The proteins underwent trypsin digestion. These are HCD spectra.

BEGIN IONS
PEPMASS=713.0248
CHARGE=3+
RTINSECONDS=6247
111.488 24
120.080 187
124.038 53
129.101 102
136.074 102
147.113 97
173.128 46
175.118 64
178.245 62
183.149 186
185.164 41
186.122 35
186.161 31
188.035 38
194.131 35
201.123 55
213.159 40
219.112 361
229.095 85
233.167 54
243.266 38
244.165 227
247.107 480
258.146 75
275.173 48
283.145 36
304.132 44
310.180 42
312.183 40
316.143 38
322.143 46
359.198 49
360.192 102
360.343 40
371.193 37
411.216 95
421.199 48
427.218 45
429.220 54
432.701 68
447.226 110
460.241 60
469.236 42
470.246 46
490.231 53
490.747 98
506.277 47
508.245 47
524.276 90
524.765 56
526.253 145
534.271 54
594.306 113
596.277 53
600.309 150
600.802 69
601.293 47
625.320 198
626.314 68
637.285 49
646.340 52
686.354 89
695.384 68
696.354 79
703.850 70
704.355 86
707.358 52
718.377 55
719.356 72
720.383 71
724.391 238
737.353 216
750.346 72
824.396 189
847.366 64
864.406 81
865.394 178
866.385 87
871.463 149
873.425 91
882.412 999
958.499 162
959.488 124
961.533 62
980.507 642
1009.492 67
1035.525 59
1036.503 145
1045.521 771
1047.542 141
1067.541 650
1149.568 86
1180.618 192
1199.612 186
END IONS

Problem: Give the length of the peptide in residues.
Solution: Length: 19 residues.

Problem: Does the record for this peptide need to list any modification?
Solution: Negative.

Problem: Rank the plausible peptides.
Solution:
1. KGNFFSSNPISSFVVDTYK 99%

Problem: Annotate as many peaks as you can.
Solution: immonium F (120.080), y1-H2O (129.101), immonium Y (136.074), y1 (147.113), b2 (186.122), b3-NH3 (283.145), internal FSS-H2O (304.132), y2 (310.180), internal FSS (322.143), b4-H2O (429.220), b8-H2O²⁺ (432.701), b9²⁺ (490.231), y4-H2O (508.245), y4 (526.253), b5 (594.306), y5 (625.320), precursor-NH3³⁺ (707.358), y6 (724.391), b8-H2O (864.406), b8-NH3 (865.394), y7 (871.463), b8 (882.412), y8 (958.499), y9 (1045.521)

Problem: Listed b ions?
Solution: b2, b5, b8 and b9.

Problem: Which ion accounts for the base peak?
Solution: That's b8 at m/z 882.412, in other words the first 8 residues (KGNFFSSN), charge 1+.

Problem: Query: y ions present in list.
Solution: y1, y2, y4, y5, y6, y7, y8 and y9.

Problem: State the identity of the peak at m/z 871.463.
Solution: m/z: 871.463 | Ion: y7 | Description: the last 7 residues (FVVDTYK), charge 1+